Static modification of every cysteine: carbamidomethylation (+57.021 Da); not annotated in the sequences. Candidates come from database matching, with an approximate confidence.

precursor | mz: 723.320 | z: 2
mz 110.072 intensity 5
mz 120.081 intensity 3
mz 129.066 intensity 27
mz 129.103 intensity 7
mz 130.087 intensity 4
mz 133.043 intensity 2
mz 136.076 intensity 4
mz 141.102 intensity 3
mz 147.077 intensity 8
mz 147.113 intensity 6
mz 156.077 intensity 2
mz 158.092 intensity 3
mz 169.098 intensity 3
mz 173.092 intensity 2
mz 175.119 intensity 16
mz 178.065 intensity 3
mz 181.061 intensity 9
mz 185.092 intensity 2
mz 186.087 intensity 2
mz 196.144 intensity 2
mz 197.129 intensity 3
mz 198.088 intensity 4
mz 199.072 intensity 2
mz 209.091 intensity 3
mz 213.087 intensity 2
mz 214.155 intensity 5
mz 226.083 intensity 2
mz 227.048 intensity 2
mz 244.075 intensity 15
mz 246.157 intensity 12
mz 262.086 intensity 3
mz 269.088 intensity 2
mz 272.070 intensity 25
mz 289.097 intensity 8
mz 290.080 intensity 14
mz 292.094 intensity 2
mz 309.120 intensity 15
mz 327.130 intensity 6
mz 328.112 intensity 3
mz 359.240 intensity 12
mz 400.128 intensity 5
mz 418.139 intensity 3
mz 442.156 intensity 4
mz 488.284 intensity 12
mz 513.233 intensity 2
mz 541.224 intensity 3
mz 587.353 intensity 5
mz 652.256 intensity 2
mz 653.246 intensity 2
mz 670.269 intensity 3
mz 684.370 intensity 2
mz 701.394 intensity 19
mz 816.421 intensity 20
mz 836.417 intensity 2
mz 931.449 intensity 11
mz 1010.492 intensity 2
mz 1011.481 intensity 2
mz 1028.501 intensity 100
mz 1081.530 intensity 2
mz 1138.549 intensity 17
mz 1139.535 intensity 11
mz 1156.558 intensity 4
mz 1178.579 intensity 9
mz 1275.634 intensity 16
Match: ECQPDDNVEIAR
Match confidence: very strong, 99%
Modifications: only the fixed ones | Chemical formula: C57H92N18O24S | Intensity explained: 64% | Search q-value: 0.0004 | Precursor neutral mass: 1444.625 Da | Order taken from the database: E1-C2
Peak assignments:
133.043: imm. C(cam)
158.092: y1-NH3
175.119: y1
185.092: internal-PD-CO
213.087: internal-PD
246.157: y2
262.086: a2
272.070: b2-H2O
289.097: internal-CQ
290.080: b2
328.112: internal-PDD
359.240: y3
400.128: b3-H2O
418.139: b3
442.156: internal-PDDN
488.284: y4
541.224: internal-PDDNV
587.353: y5
670.269: internal-PDDNVE
684.370: y6-NH3
701.394: y6
816.421: y7
931.449: y8
1010.492: y9-H2O
1011.481: y9-NH3
1028.501: y9
1138.549: y10-H2O
1139.535: y10-NH3
1156.558: y10

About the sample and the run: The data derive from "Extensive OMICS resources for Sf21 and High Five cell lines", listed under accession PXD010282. The study's record names Spodoptera frugiperda and Trichoplusia ni. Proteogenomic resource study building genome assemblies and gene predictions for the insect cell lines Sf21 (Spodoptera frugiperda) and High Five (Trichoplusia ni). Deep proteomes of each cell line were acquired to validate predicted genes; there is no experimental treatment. Recorded for this sample: strain: Sf21; material: cells; extract: tryptic peptides, high pH reversed-phase prefractionated; method: MaxQuant Andromeda peak list, HCD FTMS. Digestion: trypsin. Peaks come from MaxQuant's processed lists, in which most multiply charged fragments are given as 1+.